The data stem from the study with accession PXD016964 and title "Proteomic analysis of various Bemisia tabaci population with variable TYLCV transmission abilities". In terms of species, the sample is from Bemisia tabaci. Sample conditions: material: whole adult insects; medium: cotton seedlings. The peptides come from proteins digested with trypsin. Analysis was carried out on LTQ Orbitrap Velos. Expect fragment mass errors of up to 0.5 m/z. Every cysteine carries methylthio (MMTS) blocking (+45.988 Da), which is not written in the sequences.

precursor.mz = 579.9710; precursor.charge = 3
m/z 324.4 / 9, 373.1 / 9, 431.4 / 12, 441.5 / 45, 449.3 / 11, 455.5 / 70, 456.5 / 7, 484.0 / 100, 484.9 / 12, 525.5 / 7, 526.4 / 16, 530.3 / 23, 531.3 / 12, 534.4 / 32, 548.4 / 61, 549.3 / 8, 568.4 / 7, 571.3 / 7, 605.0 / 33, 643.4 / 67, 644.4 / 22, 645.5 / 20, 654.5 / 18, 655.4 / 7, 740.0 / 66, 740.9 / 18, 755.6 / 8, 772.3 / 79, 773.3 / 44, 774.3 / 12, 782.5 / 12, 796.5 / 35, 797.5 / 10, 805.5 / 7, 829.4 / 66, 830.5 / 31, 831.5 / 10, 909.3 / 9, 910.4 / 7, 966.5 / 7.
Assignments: 530.3 y5+, 643.4 y6+, 829.4 y7+, 966.5 y8+, 484.0 y8++, 449.3 b3+, 772.3 b5+, 909.3 b6+, 548.4 b7++, 605.0 b8++, 654.5 b9++, 740.0 b11++, 796.5 b12++, 455.5 b6++ or b10+++, 644.4 y6+ isotope, 773.3 b5+ isotope, 830.5 y7+ isotope
ID: YREWHHWLVGNIK (confident)
PTMs: none; Elemental formula: C83H116N24O18; Mass error: +0.7 ppm; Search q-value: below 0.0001